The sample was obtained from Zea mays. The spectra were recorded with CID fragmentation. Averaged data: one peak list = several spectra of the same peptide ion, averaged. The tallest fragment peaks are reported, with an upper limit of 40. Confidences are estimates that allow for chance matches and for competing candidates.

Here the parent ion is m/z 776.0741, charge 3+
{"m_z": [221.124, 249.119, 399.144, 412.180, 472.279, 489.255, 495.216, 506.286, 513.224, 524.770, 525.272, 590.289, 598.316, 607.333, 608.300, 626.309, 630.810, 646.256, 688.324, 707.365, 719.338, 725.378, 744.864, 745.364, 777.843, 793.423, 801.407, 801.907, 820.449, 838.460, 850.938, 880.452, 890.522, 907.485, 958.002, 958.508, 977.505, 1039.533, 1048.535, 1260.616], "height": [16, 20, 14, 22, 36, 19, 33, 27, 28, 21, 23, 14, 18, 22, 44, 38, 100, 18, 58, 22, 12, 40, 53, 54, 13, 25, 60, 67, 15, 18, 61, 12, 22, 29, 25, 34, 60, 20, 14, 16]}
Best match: TFYTLVLIDPDAPSPSHPSLR
ID confidence: high
Monoisotopic mass: 2325.2005 Da
Bonds covered: 13 of 20
Residues whose order the peaks leave open: T1-F2, P10-D11, P15-H17, P18-R21
Fragment annotation:
221.124	a2
249.119	b2
399.144	internal DPDA
412.180	b3
472.279	y4
489.255	y9^2+
495.216	b4-H2O
513.224	b4
524.770	y10^2+
525.272	y10^2+ isotope
598.316	a5
608.300	b5-H2O
626.309	b5
630.810	y12^2+
688.324	y13^2+
707.365	b6-H2O
725.378	b6
744.864	y14^2+
745.364	y14^2+ isotope
793.423	y7
801.407	y15^2+
801.907	y15^2+ isotope
820.449	b7-H2O
838.460	b7
850.938	y16^2+
880.452	y8
907.485	y17^2+
958.002	y18^2+
958.508	y18^2+ isotope
977.505	y9
1039.533	y19^2+
1048.535	y10
1260.616	y12